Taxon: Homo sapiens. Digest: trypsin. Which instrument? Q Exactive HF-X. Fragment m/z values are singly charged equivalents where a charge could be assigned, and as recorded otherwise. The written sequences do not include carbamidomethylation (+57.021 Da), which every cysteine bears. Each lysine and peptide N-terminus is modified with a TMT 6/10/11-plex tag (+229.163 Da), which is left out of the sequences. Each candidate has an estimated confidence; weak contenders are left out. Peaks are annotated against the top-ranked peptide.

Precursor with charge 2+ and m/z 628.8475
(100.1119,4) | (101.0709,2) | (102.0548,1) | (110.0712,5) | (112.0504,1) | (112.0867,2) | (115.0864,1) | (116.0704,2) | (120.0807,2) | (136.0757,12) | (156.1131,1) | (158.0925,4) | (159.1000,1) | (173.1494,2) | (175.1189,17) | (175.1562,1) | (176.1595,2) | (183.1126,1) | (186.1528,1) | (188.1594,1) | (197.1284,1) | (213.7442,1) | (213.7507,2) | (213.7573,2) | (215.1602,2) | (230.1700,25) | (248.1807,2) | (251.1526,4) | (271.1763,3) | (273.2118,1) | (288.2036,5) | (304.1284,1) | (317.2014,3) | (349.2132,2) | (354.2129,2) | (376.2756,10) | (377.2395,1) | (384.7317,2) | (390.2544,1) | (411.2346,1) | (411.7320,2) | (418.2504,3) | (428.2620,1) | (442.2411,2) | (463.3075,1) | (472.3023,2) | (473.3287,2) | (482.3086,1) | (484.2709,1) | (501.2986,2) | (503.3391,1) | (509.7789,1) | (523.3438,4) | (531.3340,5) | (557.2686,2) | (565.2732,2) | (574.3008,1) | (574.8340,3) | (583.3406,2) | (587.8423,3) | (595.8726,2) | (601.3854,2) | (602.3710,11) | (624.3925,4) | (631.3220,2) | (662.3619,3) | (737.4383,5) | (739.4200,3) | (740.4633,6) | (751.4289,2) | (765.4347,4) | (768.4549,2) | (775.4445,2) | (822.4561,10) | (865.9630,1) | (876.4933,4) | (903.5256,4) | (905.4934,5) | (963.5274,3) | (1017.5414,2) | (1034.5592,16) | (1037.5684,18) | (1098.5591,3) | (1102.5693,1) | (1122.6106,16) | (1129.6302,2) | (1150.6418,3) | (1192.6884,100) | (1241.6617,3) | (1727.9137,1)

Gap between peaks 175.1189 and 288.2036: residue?
Between the peaks lies a gap of 113.0847, matching leucine or isoleucine (L/I), for which the residue mass is 113.0841.

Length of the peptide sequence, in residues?
Number of residues: 9.

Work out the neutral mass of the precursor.
The m/z less the proton mass (1.00728), all multiplied by 2, is 1255.680 Da.

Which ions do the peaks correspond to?
175.12 (y1), 288.20 (y2), 317.20 (b1), 418.25 (b2), 531.33 (b3), 602.37 (b4), 765.43 (b5), 822.46 (b6), 158.09 (y1-NH3), 271.18 (y2-NH3), 428.26 (y4-CH4SO), 662.36 (y6-CH4SO), 775.44 (y7-CH4SO), 876.49 (y8-CH4SO), 905.49 (b7-CH4SO), 390.25 (a2), 503.34 (a3), 737.44 (a5), 112.09 (R-NH3 immonium), 136.08 (Y immonium), 230.17 (tag ion)

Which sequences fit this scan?
#1 STLAYGM(ox)LR [99%]

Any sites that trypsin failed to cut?
No missed sites.

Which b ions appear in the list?
b1, b2, b3, b4, b5 and b6.

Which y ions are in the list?
y1 and y2.